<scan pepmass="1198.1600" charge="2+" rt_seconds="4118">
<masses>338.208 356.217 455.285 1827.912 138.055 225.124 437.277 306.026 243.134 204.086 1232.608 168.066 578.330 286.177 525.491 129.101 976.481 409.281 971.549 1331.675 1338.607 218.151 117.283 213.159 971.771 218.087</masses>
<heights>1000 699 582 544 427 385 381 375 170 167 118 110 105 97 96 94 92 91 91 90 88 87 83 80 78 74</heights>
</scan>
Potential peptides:
- [+42.0106]-SLLVIPNTLAVNAAQDSTDLVAK (prob. 40%)
Precursor neutral mass: 2394.305 Da
Peak identities:
ion	m/z
y2	218.15
y9	976.48
y12	1232.61
y13	1331.68
b2	243.13
b3	356.22
b4	455.29
y1-H2O	129.10
b2-H2O	225.12
b3-H2O	338.21
b4-H2O	437.28
internal LV	213.16
internal TLA	286.18

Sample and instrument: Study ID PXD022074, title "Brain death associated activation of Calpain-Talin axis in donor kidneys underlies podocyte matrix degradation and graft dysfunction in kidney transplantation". The sample originates from Homo sapiens. Sample details: run type: fraction series; material: kidney cortex biopsy, pooled; fraction: gel slice 12. Proteins were digested with trypsin. What were the spectra measured on? Q Exactive HF.